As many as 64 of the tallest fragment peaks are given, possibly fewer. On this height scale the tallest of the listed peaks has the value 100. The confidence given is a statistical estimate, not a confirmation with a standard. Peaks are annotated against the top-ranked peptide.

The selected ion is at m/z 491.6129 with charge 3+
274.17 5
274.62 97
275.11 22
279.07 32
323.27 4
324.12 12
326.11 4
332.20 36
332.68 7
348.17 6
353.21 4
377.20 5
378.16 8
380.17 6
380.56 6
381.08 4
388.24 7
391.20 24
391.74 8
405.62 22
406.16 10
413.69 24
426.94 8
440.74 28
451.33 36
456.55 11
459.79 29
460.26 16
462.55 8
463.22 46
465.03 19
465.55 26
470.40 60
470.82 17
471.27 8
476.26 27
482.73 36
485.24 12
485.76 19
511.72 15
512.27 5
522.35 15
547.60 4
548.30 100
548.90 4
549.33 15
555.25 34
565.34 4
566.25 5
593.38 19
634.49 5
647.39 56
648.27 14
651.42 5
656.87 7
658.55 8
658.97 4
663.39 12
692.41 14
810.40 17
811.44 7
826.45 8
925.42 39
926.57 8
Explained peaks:
m/z 548.30: y2 or b2
m/z 274.62: y2(2+) or b2(2+)
m/z 647.39: b3
m/z 463.22: y5(2+) or b5(2+)
m/z 925.42: b5 or y5
m/z 332.20: y3(2+)
m/z 451.33: y1
m/z 391.20: a1
m/z 413.69: y4(2+)
m/z 405.62: b4(2+)
m/z 485.76: prec-H2O(3+)
m/z 810.40: b4
m/z 511.72: b6(2+)
m/z 648.27: b3+i
m/z 663.39: y3
m/z 826.45: y4
m/z 811.44: b4+i
Peptide: [TMTpro]-NEVYDPK[TMTpro]
Assignment confidence: 99%
Modified residues: a TMTpro tag on the N-terminus and a TMTpro tag on K7
Chemical formula: C54[13C]14H107N11[15N]4O20
Backbone bonds with an ion: 3 of 6
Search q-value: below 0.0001
Protein's organism: Streptomyces formicae
Precursor neutral mass: 1471.817 Da
Order taken from the database: N1-V3, D5-P6

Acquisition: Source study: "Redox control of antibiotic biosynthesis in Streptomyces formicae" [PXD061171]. Sample origin: Streptomyces formicae. Sample conditions: material: whole-cell biomass; medium: SFM agar; time: 5 days growth. Digestion protease: trypsin. MS/MS on Orbitrap Eclipse, fragmentation by CID. Low-resolution MS/MS; allow 0.5 m/z on fragment masses.